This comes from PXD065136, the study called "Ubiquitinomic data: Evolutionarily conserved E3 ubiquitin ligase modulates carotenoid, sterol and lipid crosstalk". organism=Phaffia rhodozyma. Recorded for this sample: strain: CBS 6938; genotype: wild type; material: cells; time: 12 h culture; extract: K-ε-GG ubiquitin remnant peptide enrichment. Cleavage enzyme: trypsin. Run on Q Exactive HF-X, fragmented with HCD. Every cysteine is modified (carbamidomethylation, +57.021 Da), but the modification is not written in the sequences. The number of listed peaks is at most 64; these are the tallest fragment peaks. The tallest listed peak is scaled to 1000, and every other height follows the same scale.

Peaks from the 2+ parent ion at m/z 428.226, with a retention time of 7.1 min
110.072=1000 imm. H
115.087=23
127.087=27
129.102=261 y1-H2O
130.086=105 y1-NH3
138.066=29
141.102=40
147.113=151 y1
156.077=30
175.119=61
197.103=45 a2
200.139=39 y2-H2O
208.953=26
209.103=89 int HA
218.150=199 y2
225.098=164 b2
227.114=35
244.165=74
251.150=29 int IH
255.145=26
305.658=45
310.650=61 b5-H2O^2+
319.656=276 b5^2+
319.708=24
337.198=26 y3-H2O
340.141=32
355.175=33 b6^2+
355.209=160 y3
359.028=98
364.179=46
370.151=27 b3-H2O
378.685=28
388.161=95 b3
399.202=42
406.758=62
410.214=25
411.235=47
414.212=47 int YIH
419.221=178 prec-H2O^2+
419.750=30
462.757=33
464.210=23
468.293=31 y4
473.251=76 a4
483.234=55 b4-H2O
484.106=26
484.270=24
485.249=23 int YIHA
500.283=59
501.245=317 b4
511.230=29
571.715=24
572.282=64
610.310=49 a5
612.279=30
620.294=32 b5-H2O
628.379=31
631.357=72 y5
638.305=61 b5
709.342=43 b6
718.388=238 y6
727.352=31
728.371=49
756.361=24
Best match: HSYIHAK (near certain, 99%)
Chemical formula: C39H58N12O10 | Intensity explained: 75% | Backbone bonds with an ion: 6 of 6 | Protein's organism: Phaffia rhodozyma | Order not fixed by the main ion series: none